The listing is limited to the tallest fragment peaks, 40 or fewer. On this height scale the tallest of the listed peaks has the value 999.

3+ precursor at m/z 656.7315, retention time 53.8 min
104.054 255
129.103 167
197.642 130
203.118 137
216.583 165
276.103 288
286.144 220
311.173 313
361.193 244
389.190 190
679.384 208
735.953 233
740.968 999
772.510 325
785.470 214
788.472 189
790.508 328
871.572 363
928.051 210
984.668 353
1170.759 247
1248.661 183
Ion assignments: 772.510 y7 | 871.572 y8 | 984.668 y9 | 1170.759 y11 | 740.968 y14++ | 790.508 y15++ | 276.103 b3 | 389.190 b4 | 129.103 y1-H2O | 361.193 a4 | 311.173 int VPN | 104.054 imm M
Match: MSGLVPNVSVIVATIRALK, highly likely, 90%
Modifications: none; Formula: C88H158N24O24S; Monoisotopic mass: 1967.1602 Da; Error: +6.4 ppm; Source protein: Formate--tetrahydrofolate ligase (fhs, A0A1M6DXT7); Protein positions: 338-356; Precursor neutral mass: 1967.173 Da; Stretches of unproven order: M1-G3, P6-V8, S9-V10, A13-K19

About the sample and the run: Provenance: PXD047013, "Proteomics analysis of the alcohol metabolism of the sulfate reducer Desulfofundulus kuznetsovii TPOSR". Species of origin: Desulfofundulus sp. TPOSR. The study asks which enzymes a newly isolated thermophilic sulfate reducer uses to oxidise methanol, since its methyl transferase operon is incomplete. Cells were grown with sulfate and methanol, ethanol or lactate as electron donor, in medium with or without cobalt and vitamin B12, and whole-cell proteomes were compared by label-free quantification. The sample: strain: TPOSR (DSM 110707); genome: GCF_011393055.1; material: cells; treatment: lactate (20 mM) as electron donor; time: mid-exponential phase. The digest was prepared with trypsin. Tandem mass spectra were obtained on Orbitrap Exploris 480 by means of HCD fragmentation.